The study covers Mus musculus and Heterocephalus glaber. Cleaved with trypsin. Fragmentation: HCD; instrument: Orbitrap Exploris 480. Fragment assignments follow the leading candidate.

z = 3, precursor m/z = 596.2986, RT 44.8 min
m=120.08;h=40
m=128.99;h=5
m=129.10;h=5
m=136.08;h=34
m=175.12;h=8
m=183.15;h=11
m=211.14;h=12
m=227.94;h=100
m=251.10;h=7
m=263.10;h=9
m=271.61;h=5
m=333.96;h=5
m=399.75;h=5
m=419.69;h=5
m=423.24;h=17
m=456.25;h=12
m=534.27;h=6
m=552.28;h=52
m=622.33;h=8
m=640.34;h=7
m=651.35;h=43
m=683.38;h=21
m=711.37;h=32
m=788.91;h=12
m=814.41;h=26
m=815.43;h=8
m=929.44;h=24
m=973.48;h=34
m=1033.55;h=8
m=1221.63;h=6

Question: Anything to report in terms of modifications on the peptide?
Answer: Nope.

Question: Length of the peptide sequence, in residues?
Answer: It has 15 residues.

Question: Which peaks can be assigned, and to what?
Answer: 175.12 = y1, 423.24 = y3, 552.28 = y4, 651.35 = y5, 814.41 = y6, 929.44 = y7, 456.25 = b4, 640.34 = b6, 973.48 = b9, 534.27 = y4-H2O, 622.33 = b6-H2O, 183.15 = int LP-CO, 211.14 = int LP, 263.10 = int FD, 120.08 = F immonium, 136.08 = Y immonium

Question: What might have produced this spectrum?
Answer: GRELPSAFDYVEFTR, secure

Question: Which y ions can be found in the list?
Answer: y1, y3, y4, y5, y6 and y7.

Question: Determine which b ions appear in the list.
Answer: b4, b6 and b9.

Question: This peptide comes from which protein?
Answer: Spectrin alpha chain, non-erythrocytic 1 (Sptan1, A0AAX6TCP1, Heterocephalus glaber), residues 2479 to 2493 (not unique: other genes encoding it, 1).

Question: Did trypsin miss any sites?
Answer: 1 missed: after R2.